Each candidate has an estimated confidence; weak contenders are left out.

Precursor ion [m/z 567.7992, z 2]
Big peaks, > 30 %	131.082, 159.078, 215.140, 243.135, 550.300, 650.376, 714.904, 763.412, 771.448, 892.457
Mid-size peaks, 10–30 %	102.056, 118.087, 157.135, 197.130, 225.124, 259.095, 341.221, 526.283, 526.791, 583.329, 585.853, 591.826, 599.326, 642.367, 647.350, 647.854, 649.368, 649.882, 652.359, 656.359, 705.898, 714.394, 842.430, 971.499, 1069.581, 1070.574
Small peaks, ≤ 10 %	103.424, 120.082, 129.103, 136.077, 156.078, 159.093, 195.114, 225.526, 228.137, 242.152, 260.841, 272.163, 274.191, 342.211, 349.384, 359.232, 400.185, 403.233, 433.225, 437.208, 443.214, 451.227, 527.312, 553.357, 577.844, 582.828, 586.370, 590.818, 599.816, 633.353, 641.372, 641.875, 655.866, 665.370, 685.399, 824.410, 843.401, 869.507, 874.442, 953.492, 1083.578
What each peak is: y(1) (118.09) | y(2) (274.19) | y(3) (403.23) | y(4) (550.30) | y(5) (649.37) | y(6) (763.41) | y(7) (892.46) | b(2) (243.14) | y(7)-H2O (874.44) | b(2)-H2O (225.12) | b(7)-H2O (843.40) | a(1) (102.06) | a(2) (215.14) | Imm-F (120.08)
Suggested sequence: ELENVFERV
Reliability: 99%
Theoretical neutral mass: 1133.5717 Da; Error: +10.7 ppm; Intensity explained: 29%; Backbone bonds with an ion: 7 of 8; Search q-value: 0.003; Neutral mass: 1133.584 Da; Termini: one end was not made by the enzyme; Stretches of unproven order: E1-L2

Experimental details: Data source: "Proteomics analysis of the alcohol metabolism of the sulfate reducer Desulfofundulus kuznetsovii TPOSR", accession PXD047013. The sample was obtained from Desulfofundulus sp. TPOSR. Sample details: strain: TPOSR (DSM 110707); genome: GCF_011393055.1; material: cells; time: mid-exponential phase. enzyme=trypsin. Instrument: Orbitrap Exploris 480 (fragmentation by HCD).